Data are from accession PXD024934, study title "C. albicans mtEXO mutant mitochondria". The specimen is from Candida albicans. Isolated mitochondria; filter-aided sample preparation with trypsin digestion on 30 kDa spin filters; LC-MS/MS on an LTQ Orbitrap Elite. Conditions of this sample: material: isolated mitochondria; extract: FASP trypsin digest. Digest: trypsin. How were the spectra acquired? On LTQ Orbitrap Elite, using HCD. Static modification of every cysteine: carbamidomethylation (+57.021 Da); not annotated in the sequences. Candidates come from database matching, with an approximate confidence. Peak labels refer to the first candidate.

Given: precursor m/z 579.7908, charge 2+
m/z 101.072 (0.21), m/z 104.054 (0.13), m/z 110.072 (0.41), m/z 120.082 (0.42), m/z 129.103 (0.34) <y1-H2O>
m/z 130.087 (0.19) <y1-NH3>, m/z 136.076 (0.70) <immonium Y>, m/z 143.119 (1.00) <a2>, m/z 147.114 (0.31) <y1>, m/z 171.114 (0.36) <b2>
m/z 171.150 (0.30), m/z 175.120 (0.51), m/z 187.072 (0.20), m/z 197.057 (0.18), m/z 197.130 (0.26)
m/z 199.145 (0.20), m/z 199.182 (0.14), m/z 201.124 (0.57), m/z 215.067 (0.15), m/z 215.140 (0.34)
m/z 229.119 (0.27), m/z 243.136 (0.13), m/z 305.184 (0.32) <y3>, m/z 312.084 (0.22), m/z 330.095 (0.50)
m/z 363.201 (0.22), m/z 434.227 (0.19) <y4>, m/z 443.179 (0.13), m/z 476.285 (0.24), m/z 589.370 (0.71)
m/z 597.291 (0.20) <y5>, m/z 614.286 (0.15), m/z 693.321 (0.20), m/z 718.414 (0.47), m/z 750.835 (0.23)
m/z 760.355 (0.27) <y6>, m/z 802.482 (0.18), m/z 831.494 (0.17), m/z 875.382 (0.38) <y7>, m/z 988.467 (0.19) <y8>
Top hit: GLLDYYEGTK, 0.99
Elemental formula: C53H79N11O18; Monoisotopic mass: 1157.5605 Da; Matched intensity: 36%; Bonds covered: 7 of 9; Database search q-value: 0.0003; Measured neutral mass: 1157.567 Da